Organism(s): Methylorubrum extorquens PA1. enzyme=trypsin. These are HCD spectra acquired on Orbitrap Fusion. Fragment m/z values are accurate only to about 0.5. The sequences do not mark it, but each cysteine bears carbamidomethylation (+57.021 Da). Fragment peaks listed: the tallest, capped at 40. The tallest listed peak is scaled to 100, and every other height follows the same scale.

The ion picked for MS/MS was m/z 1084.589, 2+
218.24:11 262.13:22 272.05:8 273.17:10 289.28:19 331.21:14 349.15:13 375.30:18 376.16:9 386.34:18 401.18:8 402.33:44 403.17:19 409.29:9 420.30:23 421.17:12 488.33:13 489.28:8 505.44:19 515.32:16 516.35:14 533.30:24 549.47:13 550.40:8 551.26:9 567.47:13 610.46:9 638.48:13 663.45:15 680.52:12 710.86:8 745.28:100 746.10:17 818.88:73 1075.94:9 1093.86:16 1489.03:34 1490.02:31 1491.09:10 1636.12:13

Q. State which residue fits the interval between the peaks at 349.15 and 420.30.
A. Gap: 71.15 | Match: alanine (A) | Residue mass: 71.04

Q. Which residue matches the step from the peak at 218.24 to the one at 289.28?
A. Subtraction gives 71.04, which matches the residue mass of alanine (A) (71.04).

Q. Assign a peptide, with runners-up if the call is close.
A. FNSAIFPGLQGGPLMHVIAAK, probability 99%

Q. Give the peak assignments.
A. 745.28 [y15++]; 818.88 [y16++]; 402.33 [y4]; 1489.03 [y15]; 1490.02 [y15 iso1]; 533.30 [b5]; 420.30 [b4]; 262.13 [b2]; 289.28 [y3]; 505.44 [a5]; 515.32 [b5-H2O]; 1093.86 [y11]; 663.45 [b6-NH3]; 331.21 [b3-H2O]; 638.48 [y6]; 349.15 [b3]; 1636.12 [y16]; 680.52 [b6]; 218.24 [y2]; 1075.94 [p-H2O++]